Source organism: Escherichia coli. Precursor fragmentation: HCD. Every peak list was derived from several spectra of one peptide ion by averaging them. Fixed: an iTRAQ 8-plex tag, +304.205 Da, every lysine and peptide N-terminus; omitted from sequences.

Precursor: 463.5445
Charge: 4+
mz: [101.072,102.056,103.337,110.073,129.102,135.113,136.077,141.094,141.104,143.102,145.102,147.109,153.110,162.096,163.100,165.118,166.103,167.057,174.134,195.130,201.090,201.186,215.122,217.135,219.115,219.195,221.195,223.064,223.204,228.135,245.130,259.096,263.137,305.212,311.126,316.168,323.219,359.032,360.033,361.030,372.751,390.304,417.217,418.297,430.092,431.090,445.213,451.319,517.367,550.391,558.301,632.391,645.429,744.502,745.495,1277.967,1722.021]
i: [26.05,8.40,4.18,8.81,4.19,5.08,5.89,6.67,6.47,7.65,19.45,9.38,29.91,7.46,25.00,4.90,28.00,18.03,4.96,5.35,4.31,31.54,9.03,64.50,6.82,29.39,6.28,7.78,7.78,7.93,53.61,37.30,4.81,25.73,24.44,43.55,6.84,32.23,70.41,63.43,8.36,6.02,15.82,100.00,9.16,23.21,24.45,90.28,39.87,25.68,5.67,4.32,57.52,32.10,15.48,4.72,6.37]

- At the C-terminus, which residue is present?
  Lysine (K)

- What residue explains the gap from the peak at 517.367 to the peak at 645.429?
  For a gap of 128.062, the match is glutamine (Q), with residue mass 128.059.

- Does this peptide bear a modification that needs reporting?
  Modifications to report: none.

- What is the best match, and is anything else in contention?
  IVQVPFAELVK 99%

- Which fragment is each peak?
  451.32 (y1) | 550.39 (y2) | 418.30 (b1) | 517.37 (b2) | 645.43 (b3) | 744.50 (b4) | 390.30 (a1) | 316.17 (int(PFA)) | 445.21 (int(PFAE)) | 558.30 (int(PFAEL)) | 101.07 (imm Q) | 102.06 (imm E) | 305.21 (cleaved tag) | 745.50 (b4 isotope)

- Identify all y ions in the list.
  y1 and y2.

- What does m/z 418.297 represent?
  m/z 418.297 = b1; the first residue (I), charge 1+.

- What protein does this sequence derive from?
  tRNA (guanine-N(7)-)-methyltransferase (trmB, P0A8I5), residues 156 to 166.